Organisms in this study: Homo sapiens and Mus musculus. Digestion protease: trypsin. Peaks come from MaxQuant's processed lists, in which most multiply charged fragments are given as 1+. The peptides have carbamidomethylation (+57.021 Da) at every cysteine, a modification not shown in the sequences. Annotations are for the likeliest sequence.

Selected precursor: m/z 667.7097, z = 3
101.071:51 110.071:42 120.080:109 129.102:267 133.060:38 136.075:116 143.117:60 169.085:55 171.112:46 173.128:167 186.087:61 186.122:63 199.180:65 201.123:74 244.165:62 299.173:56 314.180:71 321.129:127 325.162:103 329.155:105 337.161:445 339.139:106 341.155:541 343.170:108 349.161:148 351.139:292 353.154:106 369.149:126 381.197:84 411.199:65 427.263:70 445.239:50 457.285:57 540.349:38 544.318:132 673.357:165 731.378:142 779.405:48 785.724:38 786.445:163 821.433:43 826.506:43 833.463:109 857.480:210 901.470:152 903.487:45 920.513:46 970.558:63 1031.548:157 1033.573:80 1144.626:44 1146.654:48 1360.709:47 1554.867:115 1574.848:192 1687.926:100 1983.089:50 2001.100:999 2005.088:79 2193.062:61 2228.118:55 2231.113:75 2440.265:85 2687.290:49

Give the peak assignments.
[(457.285, "y4"), (544.318, "y5 +S"), (673.357, "y6 +E"), (786.445, "y7 +L"), (857.480, "y8 +A"), (970.558, "y9 +L"), (1360.709, "y12 +FDQ"), (731.378, "y13++ +T"), (1574.848, "y14 +L"), (1687.926, "y15 +I"), (186.087, "b3 +AGG"), (314.180, "b4 +K"), (427.263, "b5 +I"), (540.349, "b6 +L"), (903.487, "b9 +TFD"), (1031.548, "b10 +Q"), (1144.626, "b11 +L"), (821.433, "b16++"), (779.405, "y14-NH3++"), (101.071, "a2"), (2001.100, "parent"), (120.080, "immonium F")]

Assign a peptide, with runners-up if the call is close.
AGGKILTFDQLALESPKGR
Conf.: 99%